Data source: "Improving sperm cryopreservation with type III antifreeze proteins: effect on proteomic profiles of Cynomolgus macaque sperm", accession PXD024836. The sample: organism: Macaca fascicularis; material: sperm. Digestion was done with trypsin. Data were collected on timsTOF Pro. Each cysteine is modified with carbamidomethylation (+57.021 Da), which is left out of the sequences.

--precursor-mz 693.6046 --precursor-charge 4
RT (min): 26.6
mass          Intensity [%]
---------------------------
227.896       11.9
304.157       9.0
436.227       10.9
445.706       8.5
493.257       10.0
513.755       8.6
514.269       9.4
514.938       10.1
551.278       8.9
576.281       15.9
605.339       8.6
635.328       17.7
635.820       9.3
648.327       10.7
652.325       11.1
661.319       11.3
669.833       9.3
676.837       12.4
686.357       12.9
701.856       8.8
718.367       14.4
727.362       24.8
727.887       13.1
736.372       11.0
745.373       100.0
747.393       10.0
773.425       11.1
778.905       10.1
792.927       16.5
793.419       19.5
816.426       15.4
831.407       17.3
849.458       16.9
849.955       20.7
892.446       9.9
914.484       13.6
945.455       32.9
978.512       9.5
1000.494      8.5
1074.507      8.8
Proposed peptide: PALEKPHPQAEATTLLEEAPSKEER
Conf.: 90%
Also possible: none
PTMs: none
Formula: C120H195N33O42
Calculated mass: 2770.4137 Da
Precursor mass error: -8.8 ppm
Measured neutral mass: 2770.389 Da
Order taken from the database: P1-H7, P8-A12, S21-E23, E24-R25
Fragment ions:
- y2, 304.16
- y5, 648.33
- y6, 745.37
- y7, 816.43
- y8, 945.46
- y9, 1074.51
- b7, 773.43
- b12(2+), 635.33
- b14(2+), 736.37
- b15(2+), 792.93
- b16(2+), 849.46
- b18(2+), 978.51
- y6-H2O, 727.36
- y14-NH3(2+), 778.91
- b13-H2O(2+), 676.84
- b16(2+)+i, 849.96